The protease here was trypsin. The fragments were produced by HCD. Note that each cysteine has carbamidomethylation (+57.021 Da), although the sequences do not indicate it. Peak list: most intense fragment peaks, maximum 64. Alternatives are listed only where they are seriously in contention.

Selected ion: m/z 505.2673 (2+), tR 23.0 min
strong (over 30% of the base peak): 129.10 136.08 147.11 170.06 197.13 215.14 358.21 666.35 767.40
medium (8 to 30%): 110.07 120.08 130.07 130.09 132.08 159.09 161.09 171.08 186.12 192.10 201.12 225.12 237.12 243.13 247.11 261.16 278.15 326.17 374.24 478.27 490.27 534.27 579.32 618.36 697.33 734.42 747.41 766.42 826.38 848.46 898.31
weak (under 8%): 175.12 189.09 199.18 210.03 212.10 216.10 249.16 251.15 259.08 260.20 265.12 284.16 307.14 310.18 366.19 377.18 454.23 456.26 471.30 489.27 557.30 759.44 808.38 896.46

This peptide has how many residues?
9 residues.

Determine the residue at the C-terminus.
Lysine, K.

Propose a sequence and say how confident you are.
ELTSTSLMK, secure, 99%

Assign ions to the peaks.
[(215.14, "a2+"), (147.11, "y1+"), (767.40, "y7+"), (129.10, "y1-H2O+"), (666.35, "y6+"), (130.09, "y1-NH3+"), (579.32, "y5+"), (243.13, "b2+"), (278.15, "y2+"), (478.27, "y4+"), (326.17, "b3-H2O+"), (225.12, "b2-H2O+")]

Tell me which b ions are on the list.
b2.

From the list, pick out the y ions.
y1, y2, y4, y5, y6 and y7.